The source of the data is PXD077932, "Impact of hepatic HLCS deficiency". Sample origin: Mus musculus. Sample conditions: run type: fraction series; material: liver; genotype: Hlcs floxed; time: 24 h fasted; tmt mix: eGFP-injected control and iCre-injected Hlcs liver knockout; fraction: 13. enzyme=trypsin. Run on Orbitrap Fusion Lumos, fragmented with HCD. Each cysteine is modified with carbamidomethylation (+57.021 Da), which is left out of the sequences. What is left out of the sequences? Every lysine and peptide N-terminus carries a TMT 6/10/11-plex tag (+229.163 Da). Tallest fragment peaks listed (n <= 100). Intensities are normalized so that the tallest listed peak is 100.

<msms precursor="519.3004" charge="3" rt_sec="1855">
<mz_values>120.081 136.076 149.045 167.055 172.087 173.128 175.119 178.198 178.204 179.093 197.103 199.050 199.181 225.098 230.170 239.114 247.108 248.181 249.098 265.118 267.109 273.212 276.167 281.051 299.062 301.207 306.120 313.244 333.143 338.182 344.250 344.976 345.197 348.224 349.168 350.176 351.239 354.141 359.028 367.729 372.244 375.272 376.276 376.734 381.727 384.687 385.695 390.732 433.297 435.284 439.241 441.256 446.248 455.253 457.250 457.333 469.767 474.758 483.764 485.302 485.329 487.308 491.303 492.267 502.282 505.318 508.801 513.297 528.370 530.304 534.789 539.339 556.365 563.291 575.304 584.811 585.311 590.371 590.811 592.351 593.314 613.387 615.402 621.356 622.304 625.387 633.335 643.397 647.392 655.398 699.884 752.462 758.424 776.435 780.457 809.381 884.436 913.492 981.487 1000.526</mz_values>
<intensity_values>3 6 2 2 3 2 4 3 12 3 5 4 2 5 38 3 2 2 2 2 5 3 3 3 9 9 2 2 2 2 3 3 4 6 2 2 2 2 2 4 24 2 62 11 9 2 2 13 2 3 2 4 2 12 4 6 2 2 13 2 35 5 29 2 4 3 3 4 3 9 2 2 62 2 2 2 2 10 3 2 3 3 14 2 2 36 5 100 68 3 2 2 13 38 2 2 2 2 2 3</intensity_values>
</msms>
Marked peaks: 376.276 [y(1)], 491.303 [y(2)], 590.371 [y(3)], 647.392 [y(4)], 776.435 [y(5)], 913.492 [y(6)], 457.250 [y(6)++], 1000.526 [y(7)], 301.207 [b(1)], 372.244 [b(2)], 485.329 [b(3)], 556.365 [b(4)], 643.397 [b(5)], 780.457 [b(6)], 390.732 [b(6)++], 455.253 [b(7)++], 483.764 [b(8)++], 590.811 [b(10)++], 758.424 [y(5)-H2O], 625.387 [b(5)-H2O], 381.727 [b(6)-H2O++], 446.248 [b(7)-H2O++], 474.758 [b(8)-H2O++], 273.212 [a(1)], 344.250 [a(2)], 457.333 [a(3)], 528.370 [a(4)], 615.402 [a(5)], 752.462 [a(6)], 513.297 [parent-H2O+++], 197.103 [internal SH-CO], 225.098 [internal SH], 239.114 [internal HE-CO], 249.098 [internal HE-H2O], 267.109 [internal HE], 354.141 [internal SHE], 230.170 [cleaved tag]
Putative peptide: AAIASHEGVDK, probability 99%
PTMs: only the fixed ones
Calculated monoisotopic mass: 1554.8772 Da
Bond coverage: 10 of 10
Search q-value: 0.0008
From protein: Aldehyde dehydrogenase, mitochondrial (Aldh2, P47738)
Position in protein: 249-259
Taxon: Mus musculus
Measured neutral mass: 1554.879 Da
Specificity: one end was not made by the enzyme